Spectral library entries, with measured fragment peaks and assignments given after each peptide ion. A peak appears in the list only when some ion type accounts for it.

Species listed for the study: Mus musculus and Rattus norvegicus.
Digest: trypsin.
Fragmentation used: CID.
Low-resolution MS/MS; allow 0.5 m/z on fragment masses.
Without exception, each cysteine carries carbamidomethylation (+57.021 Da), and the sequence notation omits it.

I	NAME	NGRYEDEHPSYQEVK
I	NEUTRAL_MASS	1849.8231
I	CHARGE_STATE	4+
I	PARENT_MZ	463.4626
246.1  13 y_2
375.3  17 y_3
425.6  36 y_7^2+
503.4  20 y_4
558.9  25 y_9^2+
579.7  100 y_14^3+
616.4  54 y_10^2+
675.2  13 b_11^2+
Estimated confidence: 0.99

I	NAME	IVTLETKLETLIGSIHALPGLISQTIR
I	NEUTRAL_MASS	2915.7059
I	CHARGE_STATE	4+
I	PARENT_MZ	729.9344
493.0  29 y_9^2+
517.3  14 y_4
586.4  8 y_5-H2O
604.3  52 y_5
605.3  11 y_5 isotope
782.1  25 y_15^2+
801.0  9 b_23^3+
830.6  6 y_7
838.5  15 y_16^2+
877.3  23 b_25^3+
887.5  5 y_8
902.4  33 y_25^3+
910.7  14 b_17^2+
958.3  10 b_18-H2O^2+
967.3  100 b_18^2+
984.7  14 y_9
1044.4  35 b_20^2+
1100.9  66 b_21^2+
1157.5  12 b_22^2+
Estimated confidence: 0.99

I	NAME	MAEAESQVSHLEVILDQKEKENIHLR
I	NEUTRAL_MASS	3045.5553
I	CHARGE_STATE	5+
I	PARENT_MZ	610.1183
425.4  15 y_3
705.6  43 y_17^3+ or y_11^2+
734.8  62 y_18^3+
767.7  63 y_19^3+
809.5  38 y_13-H2O^2+
839.5  100 y_21^3+
882.4  59 y_22^3+
906.1  93 y_23^3+
Estimated confidence: 0.99

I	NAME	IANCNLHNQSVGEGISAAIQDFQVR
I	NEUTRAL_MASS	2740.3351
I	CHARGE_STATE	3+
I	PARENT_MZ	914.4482
549.3  39 y_4
664.4  61 y_5
748.1  33 b_14^2+
792.4  100 y_6
793.4  32 y_6 isotope
795.7  23 y_15^2+ or b_15-H2O^2+
804.5  46 b_15^2+
823.3  22 b_7
839.2  39 y_16^2+
848.1  19 b_16^2+
883.7  17 b_17^2+
975.8  25 b_19^2+
976.6  81 y_8
977.6  28 y_8 isotope
1039.4  26 b_20^2+
1047.6  50 y_9
1097.2  21 b_21^2+
1134.6  72 y_10
1135.7  29 y_10 isotope
1170.5  22 b_22^2+
1234.9  48 b_23^2+
1251.6  28 b_11
1284.3  48 b_24^2+
Estimated confidence: 0.99